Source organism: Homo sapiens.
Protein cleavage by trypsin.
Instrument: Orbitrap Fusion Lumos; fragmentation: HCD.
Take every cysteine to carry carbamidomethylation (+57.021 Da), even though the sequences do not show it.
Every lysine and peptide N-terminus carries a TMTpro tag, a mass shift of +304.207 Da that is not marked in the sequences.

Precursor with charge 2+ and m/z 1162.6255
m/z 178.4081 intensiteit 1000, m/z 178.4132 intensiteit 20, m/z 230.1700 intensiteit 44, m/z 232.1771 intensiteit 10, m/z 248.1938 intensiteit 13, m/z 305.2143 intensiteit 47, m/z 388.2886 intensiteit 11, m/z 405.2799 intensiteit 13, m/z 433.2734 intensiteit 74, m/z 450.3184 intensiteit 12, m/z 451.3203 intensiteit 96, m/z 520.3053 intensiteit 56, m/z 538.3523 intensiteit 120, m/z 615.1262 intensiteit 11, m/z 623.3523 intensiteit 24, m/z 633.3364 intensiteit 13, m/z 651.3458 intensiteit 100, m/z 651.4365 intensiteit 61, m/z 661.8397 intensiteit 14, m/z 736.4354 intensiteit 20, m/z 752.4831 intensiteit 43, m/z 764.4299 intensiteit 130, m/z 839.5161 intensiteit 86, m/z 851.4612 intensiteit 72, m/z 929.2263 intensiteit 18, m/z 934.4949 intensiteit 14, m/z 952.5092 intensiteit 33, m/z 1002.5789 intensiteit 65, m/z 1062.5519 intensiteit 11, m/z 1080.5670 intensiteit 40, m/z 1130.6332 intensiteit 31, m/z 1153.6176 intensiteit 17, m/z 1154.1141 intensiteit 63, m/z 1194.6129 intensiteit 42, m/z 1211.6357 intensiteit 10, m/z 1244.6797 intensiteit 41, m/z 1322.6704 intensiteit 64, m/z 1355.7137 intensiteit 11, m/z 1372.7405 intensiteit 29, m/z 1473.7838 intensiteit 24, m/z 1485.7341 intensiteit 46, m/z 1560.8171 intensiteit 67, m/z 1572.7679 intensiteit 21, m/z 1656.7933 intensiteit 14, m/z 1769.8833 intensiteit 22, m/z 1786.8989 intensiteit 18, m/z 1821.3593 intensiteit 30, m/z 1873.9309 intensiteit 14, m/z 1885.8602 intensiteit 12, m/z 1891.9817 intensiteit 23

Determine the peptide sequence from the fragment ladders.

Precursor record: m/z 1162.6255 | charge 2+ | neutral mass 2323.236 Da.

From a start of water plus a proton (19.018), the y ions read from the C-terminal end:
y1 451.3203: +432.3025 = K(+304.21)
y2 538.3523: +87.0320 = S
y3 651.4365: +113.0842 = L/I
y4 752.4831: +101.0466 = T
y5 839.5161: +87.0330 = S
y6 1002.5789: +163.0628 = Y
y7 1130.6332: +128.0543 = Q
y8 1244.6797: +114.0465 = N
y9 1372.7405: +128.0608 = Q
y10 1473.7838: +101.0433 = T
y11 1560.8171: +87.0333 = S
y? 1891.9817: +331.1646 = a gap, left open
From the final y ion to the full peptide (MH+): 432.26 = Q with the terminal +304.21

Start at 1.007 (a proton) and follow the b series from the N-terminus:
b1 433.2734: +432.2661 = Q with the terminal +304.21
b2 520.3053: +87.0319 = S
b3 651.3458: +131.0405 = M
b4 764.4299: +113.0841 = L/I
b5 851.4612: +87.0313 = S
b6 952.5092: +101.0480 = T
b7 1080.5670: +128.0578 = Q
b8 1194.6129: +114.0459 = N
b9 1322.6704: +128.0575 = Q
b10 1485.7341: +163.0637 = Y
b11 1572.7679: +87.0338 = S
b13 1786.8989: +214.1310 = a mass that would fit L/I + T
b14 1873.9309: +87.0320 = S
Interval from the last b ion to the full peptide (MH+ less H2O): 432.30 = K(+304.21)

The peptide matched here is QSMISTQNQYSTLSK; its mass is calculated as 2323.234 Da. These steps cannot tell L from I.

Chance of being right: 99%
Peak identities: intact tag = 305.21; a1 = 405.28; b1 = 433.27; y1 = 451.32; b2 = 520.31; y2 = 538.35; a3 = 623.35; b3-H2O = 633.34; b3 = 651.35; y3 = 651.44; a4 = 736.44; y4 = 752.48; b4 = 764.43; y5 = 839.52; b5 = 851.46; b6-H2O = 934.49; b6 = 952.51; y6 = 1002.58; b7-H2O = 1062.55; b7 = 1080.57; y7 = 1130.63; p-H2O^2 = 1153.62; p-NH3^2 = 1154.11; b8 = 1194.61; y8 = 1244.68; b9 = 1322.67; y9-NH3 = 1355.71; y9 = 1372.74; y10 = 1473.78; b10 = 1485.73; y11 = 1560.82; b11 = 1572.77; b12-NH3 = 1656.79; b13-NH3 = 1769.88; b13 = 1786.90; b14 = 1873.93; y14 = 1891.98